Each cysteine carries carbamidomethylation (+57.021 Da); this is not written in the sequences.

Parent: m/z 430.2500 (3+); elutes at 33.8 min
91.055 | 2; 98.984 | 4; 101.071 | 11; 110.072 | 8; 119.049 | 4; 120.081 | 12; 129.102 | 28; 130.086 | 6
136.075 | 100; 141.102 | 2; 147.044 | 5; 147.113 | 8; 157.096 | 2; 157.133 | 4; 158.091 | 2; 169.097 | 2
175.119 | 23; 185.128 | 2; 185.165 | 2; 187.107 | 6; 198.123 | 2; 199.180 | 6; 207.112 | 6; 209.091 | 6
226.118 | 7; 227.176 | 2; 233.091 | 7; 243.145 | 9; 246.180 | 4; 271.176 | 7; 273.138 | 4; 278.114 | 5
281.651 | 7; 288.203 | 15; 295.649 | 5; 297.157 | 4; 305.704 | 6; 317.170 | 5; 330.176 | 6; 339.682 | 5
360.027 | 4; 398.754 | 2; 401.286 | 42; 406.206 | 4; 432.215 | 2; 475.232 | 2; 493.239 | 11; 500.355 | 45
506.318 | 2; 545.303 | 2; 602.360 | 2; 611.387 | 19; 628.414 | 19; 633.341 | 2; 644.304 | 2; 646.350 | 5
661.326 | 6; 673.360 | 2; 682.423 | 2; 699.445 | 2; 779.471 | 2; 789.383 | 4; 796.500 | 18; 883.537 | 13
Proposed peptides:
  YNKSPAQVLIR (prob. 99%)
Modified residues: none | Formula: C58H97N17O16 | Intensity explained: 70% | Bond coverage: 9 of 10 | Protein match: NADP-dependent oxidoreductase domain-containing protein (A0A7M6UVA9) | Residues: 243-253 | Precursor neutral mass: 1287.728 Da
Annotated peaks: 175.12 is y1; 288.20 is y2; 401.29 is y3; 500.36 is y4; 628.41 is y5; 699.45 is y6; 796.50 is y7; 398.75 is y7++; 883.54 is y8; 506.32 is y9++; 278.11 is b2; 406.21 is b3; 493.24 is b4; 295.65 is b5++; 661.33 is b6; 789.38 is b7; 158.09 is y1-NH3; 271.18 is y2-NH3; 611.39 is y5-NH3; 682.42 is y6-NH3; 779.47 is y7-NH3; 475.23 is b4-H2O; 644.30 is b6-NH3; 141.10 is int(PA-CO); 169.10 is int(PA); 199.18 is int(LI-CO); 227.18 is int(LI); 243.15 is int(NK); 297.16 is int(PAQ); 330.18 is int(NKS); 101.07 is Imm-Q; 136.08 is Imm-Y

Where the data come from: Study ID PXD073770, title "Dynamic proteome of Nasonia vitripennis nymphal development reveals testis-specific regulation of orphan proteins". The specimen is from Nasonia vitripennis. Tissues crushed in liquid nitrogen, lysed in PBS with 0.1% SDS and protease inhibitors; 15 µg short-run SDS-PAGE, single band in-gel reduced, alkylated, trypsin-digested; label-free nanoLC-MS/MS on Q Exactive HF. Protease for the digest: trypsin. What were the spectra measured on? Q Exactive HF.